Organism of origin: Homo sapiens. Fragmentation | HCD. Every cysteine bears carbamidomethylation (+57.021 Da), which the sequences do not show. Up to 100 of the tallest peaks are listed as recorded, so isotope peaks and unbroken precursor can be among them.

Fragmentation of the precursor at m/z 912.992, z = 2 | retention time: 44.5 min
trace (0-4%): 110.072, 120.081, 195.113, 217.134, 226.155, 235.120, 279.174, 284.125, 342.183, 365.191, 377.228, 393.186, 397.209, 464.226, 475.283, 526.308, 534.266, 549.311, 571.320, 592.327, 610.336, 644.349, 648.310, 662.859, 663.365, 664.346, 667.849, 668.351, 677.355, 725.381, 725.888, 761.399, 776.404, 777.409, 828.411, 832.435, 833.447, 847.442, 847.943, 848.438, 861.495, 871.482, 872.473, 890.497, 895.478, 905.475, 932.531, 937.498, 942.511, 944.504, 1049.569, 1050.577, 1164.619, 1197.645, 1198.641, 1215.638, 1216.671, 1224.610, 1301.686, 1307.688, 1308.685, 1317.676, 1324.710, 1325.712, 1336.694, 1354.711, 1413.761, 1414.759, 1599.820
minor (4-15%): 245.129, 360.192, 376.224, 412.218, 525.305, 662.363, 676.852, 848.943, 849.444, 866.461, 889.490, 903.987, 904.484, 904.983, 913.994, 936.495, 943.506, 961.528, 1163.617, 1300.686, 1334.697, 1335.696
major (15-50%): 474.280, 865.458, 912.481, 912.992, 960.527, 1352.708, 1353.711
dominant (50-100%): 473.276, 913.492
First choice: KPADLHNLAPGTHPPFL (prob. 99%)
Modifications: none
Protein: Chloride intracellular channel protein 5 (CLIC5, Q9NZA1)
Residues: 218-234
Residues the ladder does not order: A3-D4, P10-T12
Peak labels:
immonium H	110.072
immonium F	120.081
int. PP	195.113
int. PF-28	217.134
b2	226.155
int. HP	235.120
int. PF	245.129
y2	279.174
int. PAD	284.125
int. PPF	342.183
int. LHN	365.191
y3	376.224
y3 iso1	377.228
int. PGTH	393.186
int. PADL	397.209
b4	412.218
y4	473.276
y4 iso1	474.280
y4 iso2	475.283
b5	525.305
b5 iso1	526.308
int. PADLH	534.266
y5	610.336
b6-18	644.349
int. PADLHN	648.310
b6	662.363
b6 iso1	663.365
b13-18^2	667.849
b13-18^2 iso1	668.351
b13^2	676.852
b13^2 iso1	677.355
b14^2	725.381
b14^2 iso1	725.888
b7	776.404
b7 iso1	777.409
b16^2	847.442
b16^2 iso1	847.943
b16^2 iso2	848.438
y16^2	848.943
y16^2 iso1	849.444
a8	861.495
y8	865.458
y8 iso1	866.461
b8-18	871.482
b8-17	872.473
b8	889.490
b8 iso1	890.497
parent-18^2	903.987
parent-17^2	904.484
parent-17^2 iso1	904.983
parent^2	912.992
parent^2 iso1	913.492
parent^2 iso2	913.994
a9	932.531
y9	936.495
y9 iso1	937.498
b9-18	942.511
b9-17	943.506
b9-17 iso1	944.504
b9	960.527
b9 iso1	961.528
y10	1049.569
y10 iso1	1050.577
y11	1163.617
y11 iso1	1164.619
b12-18	1197.645
b12-18 iso1	1198.641
b12	1215.638
y12	1300.686
y12 iso1	1301.686
a13	1324.710
a13 iso1	1325.712
b13-18	1334.697
b13-18 iso1	1335.696
b13-18 iso2	1336.694
b13	1352.708
b13 iso1	1353.711
b13 iso2	1354.711
y13	1413.761
y13 iso1	1414.759
y15	1599.820